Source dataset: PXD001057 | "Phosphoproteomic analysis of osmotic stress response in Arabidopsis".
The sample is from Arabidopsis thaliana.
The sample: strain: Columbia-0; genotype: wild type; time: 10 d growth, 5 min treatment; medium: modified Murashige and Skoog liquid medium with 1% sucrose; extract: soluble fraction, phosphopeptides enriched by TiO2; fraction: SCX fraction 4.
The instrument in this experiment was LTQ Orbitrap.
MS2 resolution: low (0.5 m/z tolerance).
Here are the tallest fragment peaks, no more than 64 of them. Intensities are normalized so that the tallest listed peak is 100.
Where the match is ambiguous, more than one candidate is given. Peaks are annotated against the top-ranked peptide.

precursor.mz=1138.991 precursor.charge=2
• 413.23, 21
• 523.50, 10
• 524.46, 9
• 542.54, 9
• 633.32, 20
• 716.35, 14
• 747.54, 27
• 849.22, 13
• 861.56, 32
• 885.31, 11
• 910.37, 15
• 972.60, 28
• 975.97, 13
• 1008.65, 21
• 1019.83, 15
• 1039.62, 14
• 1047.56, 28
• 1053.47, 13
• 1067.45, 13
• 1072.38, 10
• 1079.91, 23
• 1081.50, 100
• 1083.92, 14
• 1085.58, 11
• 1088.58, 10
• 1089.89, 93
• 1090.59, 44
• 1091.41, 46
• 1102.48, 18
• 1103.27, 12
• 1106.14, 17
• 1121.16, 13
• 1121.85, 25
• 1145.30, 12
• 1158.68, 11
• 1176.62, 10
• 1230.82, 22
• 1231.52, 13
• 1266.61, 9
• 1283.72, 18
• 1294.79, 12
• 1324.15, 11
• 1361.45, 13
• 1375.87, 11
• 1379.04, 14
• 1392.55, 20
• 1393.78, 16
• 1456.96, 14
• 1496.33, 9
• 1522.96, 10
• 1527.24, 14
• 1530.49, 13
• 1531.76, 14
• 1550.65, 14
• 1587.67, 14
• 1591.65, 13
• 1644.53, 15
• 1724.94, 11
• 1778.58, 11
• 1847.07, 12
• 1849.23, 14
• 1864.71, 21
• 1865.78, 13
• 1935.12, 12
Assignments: y3 (413.23), b7 (542.54), y5 (633.32), y7 (747.54), y8 (861.56), b10 (885.31), b11 (972.60), y10 (1047.56), p-H3PO4 2+ (1089.89), y11 (1176.62), b13 (1230.82), b14-H2O (1283.72), y13-H3PO4 (1294.79), y13 (1392.55), b17 (1587.67), y17-H3PO4 (1724.94), b20 (1864.71), b20 isotope (1865.78)
Possible identities:
- AAAAVASTLESEEADNGGGYS[Phospho]AR, 0.95
- AAAAVASTLESEEADNGGGY[Phospho]SAR, 0.05
The site of the modification is ambiguous.
Modifications: phosphorylation on S21; Chemical formula: C89H142N27O41P; Calculated monoisotopic mass: 2275.9594 Da; Intensity explained: 35%; Cleavages seen: 10 of 22; Source protein: Mitogen-activated protein kinase 8 (MPK8, Q9LM33); Residues: 519-541; Measured neutral mass: 2275.967 Da